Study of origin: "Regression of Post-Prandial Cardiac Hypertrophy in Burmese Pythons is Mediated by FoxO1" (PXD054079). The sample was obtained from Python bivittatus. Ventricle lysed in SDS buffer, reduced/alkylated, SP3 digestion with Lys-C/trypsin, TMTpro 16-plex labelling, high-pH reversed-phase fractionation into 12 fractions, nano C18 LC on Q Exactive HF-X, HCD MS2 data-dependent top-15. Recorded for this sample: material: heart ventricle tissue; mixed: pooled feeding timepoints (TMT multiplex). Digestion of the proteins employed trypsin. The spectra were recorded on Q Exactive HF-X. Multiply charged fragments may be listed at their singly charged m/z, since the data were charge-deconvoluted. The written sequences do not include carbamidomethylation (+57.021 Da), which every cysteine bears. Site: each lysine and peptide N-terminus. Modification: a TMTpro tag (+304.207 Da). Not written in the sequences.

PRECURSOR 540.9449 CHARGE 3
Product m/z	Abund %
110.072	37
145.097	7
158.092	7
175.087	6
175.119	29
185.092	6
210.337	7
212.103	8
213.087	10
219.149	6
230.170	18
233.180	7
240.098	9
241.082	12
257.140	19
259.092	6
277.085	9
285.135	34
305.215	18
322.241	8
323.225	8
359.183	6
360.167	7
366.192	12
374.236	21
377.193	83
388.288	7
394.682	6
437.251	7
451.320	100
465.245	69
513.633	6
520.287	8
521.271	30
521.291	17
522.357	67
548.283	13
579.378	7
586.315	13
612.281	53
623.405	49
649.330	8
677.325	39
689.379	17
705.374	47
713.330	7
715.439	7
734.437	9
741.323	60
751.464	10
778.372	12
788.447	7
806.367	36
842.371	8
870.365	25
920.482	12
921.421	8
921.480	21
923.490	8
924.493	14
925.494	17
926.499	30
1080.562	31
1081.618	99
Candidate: CM(+15.99)EEQTAK (very strong, 99%)
Mods: oxidation on M2
Formula: C54[13C]14H115N13[15N]4O23S2
Theoretical neutral mass: 1619.8144 Da
Mass error: -1.0 ppm
Cleavages seen: 7 of 7
Source protein: ATP synthase mitochondrial F1 complex assembly factor 1 (ATPAF1, A0A9F2R4A2)
Matched peaks: 305.22 is tag ion; 437.25 is a1; 451.32 is y1; 465.25 is b1; 522.36 is y2; 548.28 is b2-CH4SO; 612.28 is b2; 623.41 is y3; 677.33 is b3-CH4SO; 713.33 is a3; 734.44 is y4-NH3; 741.32 is b3; 751.46 is y4; 806.37 is b4-CH4SO; 842.37 is a4; 870.37 is b4